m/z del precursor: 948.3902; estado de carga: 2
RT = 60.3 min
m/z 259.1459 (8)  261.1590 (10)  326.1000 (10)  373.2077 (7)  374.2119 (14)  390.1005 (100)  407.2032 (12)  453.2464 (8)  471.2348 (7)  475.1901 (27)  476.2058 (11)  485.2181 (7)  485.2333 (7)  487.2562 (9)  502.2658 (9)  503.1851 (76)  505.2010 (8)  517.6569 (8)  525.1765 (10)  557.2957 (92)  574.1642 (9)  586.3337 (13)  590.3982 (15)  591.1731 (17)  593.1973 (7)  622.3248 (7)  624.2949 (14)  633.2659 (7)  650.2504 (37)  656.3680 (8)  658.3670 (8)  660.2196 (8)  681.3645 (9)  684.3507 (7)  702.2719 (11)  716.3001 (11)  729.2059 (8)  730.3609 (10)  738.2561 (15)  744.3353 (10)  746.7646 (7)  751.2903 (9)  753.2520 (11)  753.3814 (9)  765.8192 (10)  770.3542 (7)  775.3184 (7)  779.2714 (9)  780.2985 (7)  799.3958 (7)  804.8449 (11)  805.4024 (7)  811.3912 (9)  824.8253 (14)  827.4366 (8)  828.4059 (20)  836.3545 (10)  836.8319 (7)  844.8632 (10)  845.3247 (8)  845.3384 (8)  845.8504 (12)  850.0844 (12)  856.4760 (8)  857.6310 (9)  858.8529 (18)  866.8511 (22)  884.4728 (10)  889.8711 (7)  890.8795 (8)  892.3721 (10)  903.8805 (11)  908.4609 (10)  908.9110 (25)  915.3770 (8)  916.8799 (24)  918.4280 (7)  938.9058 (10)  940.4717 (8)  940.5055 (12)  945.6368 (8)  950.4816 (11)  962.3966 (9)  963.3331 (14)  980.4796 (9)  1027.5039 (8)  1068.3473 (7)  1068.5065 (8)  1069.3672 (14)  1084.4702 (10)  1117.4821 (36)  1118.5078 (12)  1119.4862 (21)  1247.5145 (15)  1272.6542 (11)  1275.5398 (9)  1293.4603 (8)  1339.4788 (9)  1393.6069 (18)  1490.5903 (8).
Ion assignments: 373.2077 (y3); 557.2957 (y5); 656.3680 (y6); 828.4059 (y8); 1117.4821 (y10); 1393.6069 (y12); 390.1005 (b3); 503.1851 (b4); 650.2504 (b5); 1068.3473 (b8); 1339.4788 (b11); 753.3814 (y7-H2O); 811.3912 (y8-NH3); 475.1901 (a4)
Peptide: [Formyl]-DDMIFEDC[Propionamide]GDVPSEPK
P(correct): 90%
Modifications: formylation on the N-terminus and propionamide on C8
Elemental formula: C79H118N18O32S2
Precursor mass error: +3.0 ppm
Intensity explained: 34%
Bond coverage: 8 of 15
From protein: Sodium/potassium-transporting ATPase subunit beta-1 (ATP1B1, P05026)
Protein positions: 119-134
Species: Homo sapiens

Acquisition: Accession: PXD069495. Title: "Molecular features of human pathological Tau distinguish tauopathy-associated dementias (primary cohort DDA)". The sample was taken from Homo sapiens. Recorded for this sample: material: cerebral cortex; clinical group: Alzheimer disease; extract: sarkosyl-insoluble fraction. The protein sample was treated with trypsin for digestion. The mass spectrometer used for acquisition was timsTOF Pro.